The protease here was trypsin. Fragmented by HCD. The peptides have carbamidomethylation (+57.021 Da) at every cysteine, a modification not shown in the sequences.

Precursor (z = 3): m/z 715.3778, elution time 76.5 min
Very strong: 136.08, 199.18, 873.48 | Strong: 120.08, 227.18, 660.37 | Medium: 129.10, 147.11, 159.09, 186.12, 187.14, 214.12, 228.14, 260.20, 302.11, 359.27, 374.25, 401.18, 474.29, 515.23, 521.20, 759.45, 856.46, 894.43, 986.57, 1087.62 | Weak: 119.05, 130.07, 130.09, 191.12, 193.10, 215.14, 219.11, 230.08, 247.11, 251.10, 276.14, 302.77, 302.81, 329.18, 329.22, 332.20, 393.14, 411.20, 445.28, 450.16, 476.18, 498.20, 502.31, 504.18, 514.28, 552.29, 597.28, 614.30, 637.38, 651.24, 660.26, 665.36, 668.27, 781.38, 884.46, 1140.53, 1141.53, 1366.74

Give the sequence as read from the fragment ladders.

The 3+ precursor at m/z 715.3778 corresponds to a neutral mass of 2143.112 Da.

y series, C-terminal residue first, counted from water plus a proton (19.018):
y1 147.11: +128.09 = K
y2 260.20: +113.09 = L/I
y3 359.27: +99.07 = V
y4 474.29: +115.02 = D
y5 660.37: +186.08 = W
y6 759.45: +99.08 = V
y7 873.48: +114.03 = N
y8 986.57: +113.09 = L/I
y9 1087.62: +101.05 = T
End of the y ladder to MH+: 1056.50 = a gap (residues unknown)

b ions, from the N-terminus, starting at a proton (1.007):
b2 227.18: +226.17 = perhaps L/I + L/I
b3 374.25: +147.07 = F
b4 445.28: +71.03 = A
b5 502.31: +57.03 = G
b6 665.36: +163.05 = Y
b8 894.43: +229.07 = a gap that may be D + N (this step gives no order)

Given the precursor mass, the b ion at 894.43 and the y ion at 1087.62 break bonds that are 163.08 apart: Y

Reading, N- to C-terminus: <226.17>FAGY<229.07>YTLNVWDVLK (unresolved stretches are given as masses). L = Leu or Ile.

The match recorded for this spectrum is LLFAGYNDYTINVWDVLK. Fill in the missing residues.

LL accounts for the 226.17 gap (calc. 226.168).
ND accounts for the 229.07 gap (calc. 229.070).
Calculated mass 2143.099 Da; observed 2143.112 Da.

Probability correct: 0.99
Peaks accounted for: 147.11 y1, 260.20 y2, 359.27 y3, 474.29 y4, 660.37 y5, 759.45 y6, 873.48 y7, 986.57 y8, 1087.62 y9, 227.18 b2, 374.25 b3, 445.28 b4, 502.31 b5, 665.36 b6, 894.43 b8, 129.10 y1-18, 130.09 y1-17, 856.46 y7-17, 1140.53 b10-18, 1141.53 b10-17, 199.18 a2, 637.38 a6, 186.12 int(NV-28), 187.14 int(TI-28), 191.12 int(FA-28), 214.12 int(NV), 215.14 int(TI), 219.11 int(FA), 228.14 int(IN), 230.08 int(ND), 276.14 int(FAG), 302.11 int(WD), 329.18 int(TIN), 332.20 int(LFA), 393.14 int(YND), 401.18 int(VWD), 450.16 int(GYND), 515.23 int(NVWD), 120.08 F immonium, 136.08 Y immonium, 159.09 W immonium